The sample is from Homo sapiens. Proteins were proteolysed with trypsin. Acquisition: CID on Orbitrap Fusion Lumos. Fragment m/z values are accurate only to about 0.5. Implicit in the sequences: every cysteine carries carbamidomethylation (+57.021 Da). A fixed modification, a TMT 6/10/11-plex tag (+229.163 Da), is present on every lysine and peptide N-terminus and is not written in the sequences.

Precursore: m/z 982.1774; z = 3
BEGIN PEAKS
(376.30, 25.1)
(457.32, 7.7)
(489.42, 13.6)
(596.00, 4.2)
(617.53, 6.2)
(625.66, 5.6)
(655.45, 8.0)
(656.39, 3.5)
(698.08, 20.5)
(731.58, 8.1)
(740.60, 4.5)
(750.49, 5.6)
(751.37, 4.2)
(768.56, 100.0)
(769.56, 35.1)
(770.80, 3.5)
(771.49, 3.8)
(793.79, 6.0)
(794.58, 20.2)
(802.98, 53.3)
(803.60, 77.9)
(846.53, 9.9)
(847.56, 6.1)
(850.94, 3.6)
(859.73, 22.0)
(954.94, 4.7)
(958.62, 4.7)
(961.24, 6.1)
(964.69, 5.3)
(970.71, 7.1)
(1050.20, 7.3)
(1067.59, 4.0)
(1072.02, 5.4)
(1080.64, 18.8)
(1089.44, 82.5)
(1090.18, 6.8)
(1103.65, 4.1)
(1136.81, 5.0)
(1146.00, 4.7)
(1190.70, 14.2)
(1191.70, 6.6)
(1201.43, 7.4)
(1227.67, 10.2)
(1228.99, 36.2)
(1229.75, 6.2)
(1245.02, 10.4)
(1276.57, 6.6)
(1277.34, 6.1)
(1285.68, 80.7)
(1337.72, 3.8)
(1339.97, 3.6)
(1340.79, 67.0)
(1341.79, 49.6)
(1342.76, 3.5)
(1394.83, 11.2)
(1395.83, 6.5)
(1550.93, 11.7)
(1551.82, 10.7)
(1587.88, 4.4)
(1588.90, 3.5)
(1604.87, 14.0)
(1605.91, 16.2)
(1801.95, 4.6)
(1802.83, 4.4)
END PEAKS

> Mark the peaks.
y1 +K (376.30), y2 +L (489.42), y3 +Q (617.53), y4 +N (731.58), y5 +D (846.53), y7 +QE (1103.65), y8 +S (1190.70), y8 2+ (596.00), y9 +M[Oxidation] (1337.72), y10 +G (1394.83), y10 2+ (698.08), y12 +PL (1604.87), y12 2+ (802.98), y13 2+ +L (859.73), y17 2+ (1089.44), y20 2+ +PTI (1245.02), b3 +VGA (457.32), b5 +PT (655.45), b6 +I (768.56), b9 +PDS (1067.59), b10 +C (1227.67), b11 +L (1340.79), b13 +PL (1550.93), b18 2+ (1050.20), b21 2+ +DNQ (1228.99), y6-NH3 (958.62), y12-NH3 (1587.88), y18-H2O 2+ (1136.81), b6-H2O (750.49), a6 (740.60), b5 isotope (656.39), b6 isotope (769.56), y8 isotope (1191.70), b11 isotope (1341.79), y10 isotope (1395.83), b13 isotope (1551.82), y12-NH3 isotope (1588.90), y12 isotope (1605.91)

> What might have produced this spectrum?
VGAPTIPDSCLPLGM[Oxidation]SQEDNQLK [confident, 99%]

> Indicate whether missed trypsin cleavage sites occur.
No.

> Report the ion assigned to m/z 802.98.
That's y12 2+ at m/z 802.98, in other words the last 12 residues (PLGMSQEDNQLK), charge 2+.